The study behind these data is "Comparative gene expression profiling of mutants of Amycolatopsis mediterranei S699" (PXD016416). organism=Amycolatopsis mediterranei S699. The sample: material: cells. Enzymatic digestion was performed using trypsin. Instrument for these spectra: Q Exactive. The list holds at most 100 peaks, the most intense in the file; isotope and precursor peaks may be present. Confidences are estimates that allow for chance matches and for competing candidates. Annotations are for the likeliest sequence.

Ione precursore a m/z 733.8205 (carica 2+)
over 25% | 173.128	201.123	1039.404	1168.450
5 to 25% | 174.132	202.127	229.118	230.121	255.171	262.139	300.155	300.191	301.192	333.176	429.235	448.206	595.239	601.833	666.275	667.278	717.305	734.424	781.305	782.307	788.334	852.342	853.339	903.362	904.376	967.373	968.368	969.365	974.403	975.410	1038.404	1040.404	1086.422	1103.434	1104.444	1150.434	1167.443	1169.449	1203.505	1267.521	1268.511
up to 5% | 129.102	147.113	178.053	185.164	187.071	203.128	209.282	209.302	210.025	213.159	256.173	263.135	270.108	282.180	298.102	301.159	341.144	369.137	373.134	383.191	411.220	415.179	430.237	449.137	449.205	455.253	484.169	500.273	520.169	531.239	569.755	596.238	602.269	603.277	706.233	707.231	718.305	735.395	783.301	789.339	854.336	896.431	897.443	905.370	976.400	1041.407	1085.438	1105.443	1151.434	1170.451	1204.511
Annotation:
m/z 147.113: y1+ +K
m/z 262.139: y2+ +D
m/z 333.176: y3+ +A
m/z 448.206: y4+ +D
m/z 595.239: y5+ +M(+15.99)
m/z 666.275: y6+ +A
m/z 781.305: y7+ +D
m/z 852.342: y8+ +A
m/z 967.373: y9+ +D
m/z 1038.404: y10+ +A
m/z 1167.443: y11+ +E
m/z 201.123: b2+ +SL
m/z 300.191: b3+ +V
m/z 429.235: b4+ +E
m/z 500.273: b5+ +A
m/z 129.102: y1-H2O+
m/z 531.239: y5-CH4SO+
m/z 717.305: y7-CH4SO+
m/z 974.403: y10-CH4SO+
m/z 1150.434: y11-NH3+
m/z 282.180: b3-H2O+
m/z 411.220: b4-H2O+
m/z 173.128: a2+
m/z 185.164: int LV-CO
m/z 187.071: int AD
m/z 213.159: int LV
m/z 229.118: int VE
m/z 300.155: int VEA
m/z 373.134: int ADAD
m/z 415.179: int VEAD
m/z 449.137: int DAM(+15.99)D
m/z 174.132: a2+ M+1
m/z 202.127: b2+ M+1
m/z 203.128: b2+ M+2
m/z 230.121: int VE M+1
m/z 301.159: int VEA M+1
m/z 301.192: b3+ M+1
m/z 430.237: b4+ M+1
m/z 449.205: y4+ M+1
m/z 596.238: y5+ M+1
m/z 667.278: y6+ M+1
m/z 718.305: y7-CH4SO+ M+1
m/z 1151.434: y11-NH3+ M+1
Proposed sequence: SLVEADADAM(+15.99)DADK [99%]
Modifications: oxidation on M10 | Calculated mass: 1465.6243 Da | Intensity explained: 57% | Backbone bonds with an ion: 12 of 13 | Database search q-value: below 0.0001 | Source protein: ATP synthase subunit alpha (atpA, A0A9R0P570) | Location: 518-531 | Organism: Amycolatopsis mediterranei